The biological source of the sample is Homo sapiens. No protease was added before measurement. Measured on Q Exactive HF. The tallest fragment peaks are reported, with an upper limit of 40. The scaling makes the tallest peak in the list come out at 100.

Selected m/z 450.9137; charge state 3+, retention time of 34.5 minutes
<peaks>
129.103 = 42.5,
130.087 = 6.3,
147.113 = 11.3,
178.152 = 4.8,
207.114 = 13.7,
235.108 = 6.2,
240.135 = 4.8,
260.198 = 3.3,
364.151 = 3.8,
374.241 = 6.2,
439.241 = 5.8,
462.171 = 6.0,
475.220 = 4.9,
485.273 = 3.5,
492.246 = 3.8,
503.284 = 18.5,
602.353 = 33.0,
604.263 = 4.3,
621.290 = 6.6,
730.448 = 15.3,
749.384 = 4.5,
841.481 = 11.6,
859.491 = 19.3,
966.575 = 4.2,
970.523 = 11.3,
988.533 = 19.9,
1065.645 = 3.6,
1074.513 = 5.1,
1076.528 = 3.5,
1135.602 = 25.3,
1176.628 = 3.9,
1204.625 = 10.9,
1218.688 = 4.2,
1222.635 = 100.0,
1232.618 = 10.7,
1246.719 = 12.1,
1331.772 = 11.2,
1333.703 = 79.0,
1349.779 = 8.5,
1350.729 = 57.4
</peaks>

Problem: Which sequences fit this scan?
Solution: KSFEEKVENLK
Est. probability: 99%
Could also be: none

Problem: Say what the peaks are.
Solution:
| m/z | ion |
|---|---|
| 129.103 | y1-H2O |
| 130.087 | y1-NH3 |
| 147.113 | y1 |
| 207.114 | internal SF-CO |
| 235.108 | internal SF |
| 260.198 | y2 |
| 364.151 | internal SFE |
| 374.241 | y3 |
| 475.220 | b4-NH3 |
| 485.273 | y4-H2O |
| 492.246 | b4 |
| 503.284 | y4 |
| 602.353 | y5 |
| 604.263 | b5-NH3 |
| 621.290 | b5 |
| 730.448 | y6 |
| 749.384 | b6 |
| 841.481 | y7-H2O |
| 859.491 | y7 |
| 970.523 | y8-H2O |
| 988.533 | y8 |
| 1074.513 | b9-NH3 |
| 1135.602 | y9 |
| 1176.628 | a10 |
| 1204.625 | b10 |
| 1222.635 | y10 |
| 1350.729 | prec |